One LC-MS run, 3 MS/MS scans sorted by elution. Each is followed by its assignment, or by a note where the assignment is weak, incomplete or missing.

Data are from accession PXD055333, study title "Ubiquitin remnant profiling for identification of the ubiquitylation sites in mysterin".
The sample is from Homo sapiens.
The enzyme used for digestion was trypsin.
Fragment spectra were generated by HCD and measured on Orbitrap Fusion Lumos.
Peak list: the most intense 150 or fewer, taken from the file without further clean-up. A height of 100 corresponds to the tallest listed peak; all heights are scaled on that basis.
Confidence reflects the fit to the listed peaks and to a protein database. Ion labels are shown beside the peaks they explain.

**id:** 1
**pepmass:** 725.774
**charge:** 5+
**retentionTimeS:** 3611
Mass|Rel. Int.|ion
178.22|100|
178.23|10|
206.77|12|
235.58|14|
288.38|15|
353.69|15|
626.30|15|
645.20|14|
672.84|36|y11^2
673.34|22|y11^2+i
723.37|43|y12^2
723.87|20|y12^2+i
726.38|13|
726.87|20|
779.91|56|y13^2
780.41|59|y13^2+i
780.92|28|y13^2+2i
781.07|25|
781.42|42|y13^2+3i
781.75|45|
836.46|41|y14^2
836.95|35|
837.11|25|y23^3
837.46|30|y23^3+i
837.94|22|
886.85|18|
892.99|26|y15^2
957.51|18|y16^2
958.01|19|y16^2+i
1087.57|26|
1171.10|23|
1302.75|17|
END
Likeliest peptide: GDK[+114.0429]ADKASASAPAPASATEILLTPAREEQPPQHR, probability 30% or GDKADK[+114.0429]ASASAPAPASATEILLTPAREEQPPQHR, probability 30%
Too few site-determining ions to place the modification firmly.

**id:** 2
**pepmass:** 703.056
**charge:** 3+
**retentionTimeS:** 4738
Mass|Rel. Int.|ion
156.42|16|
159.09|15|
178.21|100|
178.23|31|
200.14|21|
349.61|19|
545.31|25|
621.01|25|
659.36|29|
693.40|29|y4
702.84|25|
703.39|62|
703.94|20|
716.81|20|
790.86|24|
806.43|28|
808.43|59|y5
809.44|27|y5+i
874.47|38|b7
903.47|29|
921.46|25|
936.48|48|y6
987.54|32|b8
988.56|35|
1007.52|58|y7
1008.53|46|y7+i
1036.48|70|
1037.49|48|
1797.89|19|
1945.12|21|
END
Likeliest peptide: FIDKQLELLAQDYK[+114.0429]LR, probability 90%

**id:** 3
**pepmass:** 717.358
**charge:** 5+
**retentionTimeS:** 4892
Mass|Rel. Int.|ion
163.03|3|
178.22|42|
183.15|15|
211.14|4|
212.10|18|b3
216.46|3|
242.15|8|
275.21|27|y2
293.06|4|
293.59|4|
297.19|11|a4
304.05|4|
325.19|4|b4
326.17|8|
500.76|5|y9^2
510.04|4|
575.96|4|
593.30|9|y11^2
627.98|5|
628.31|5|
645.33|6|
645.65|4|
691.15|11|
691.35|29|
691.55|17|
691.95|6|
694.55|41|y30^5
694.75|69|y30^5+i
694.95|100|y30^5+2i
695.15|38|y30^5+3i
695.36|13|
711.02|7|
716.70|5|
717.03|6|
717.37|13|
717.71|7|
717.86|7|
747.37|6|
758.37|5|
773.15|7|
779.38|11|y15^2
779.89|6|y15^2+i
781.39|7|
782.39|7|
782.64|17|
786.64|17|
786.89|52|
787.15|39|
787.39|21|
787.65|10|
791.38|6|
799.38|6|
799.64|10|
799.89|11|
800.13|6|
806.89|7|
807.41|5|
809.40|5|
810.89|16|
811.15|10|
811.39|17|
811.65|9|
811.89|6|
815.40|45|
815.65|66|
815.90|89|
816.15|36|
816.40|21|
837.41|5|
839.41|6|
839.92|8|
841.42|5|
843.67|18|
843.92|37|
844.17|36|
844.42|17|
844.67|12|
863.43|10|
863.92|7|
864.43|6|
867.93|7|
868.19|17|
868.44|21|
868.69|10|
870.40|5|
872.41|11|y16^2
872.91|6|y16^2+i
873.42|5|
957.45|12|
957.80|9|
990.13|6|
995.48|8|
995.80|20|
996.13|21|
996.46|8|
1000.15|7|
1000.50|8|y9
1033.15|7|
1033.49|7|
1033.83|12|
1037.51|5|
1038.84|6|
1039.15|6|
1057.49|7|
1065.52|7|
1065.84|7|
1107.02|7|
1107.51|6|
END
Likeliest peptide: GGPLDGTYRLIQFHFHWGSLDGQGSEHTVDKK, probability 60%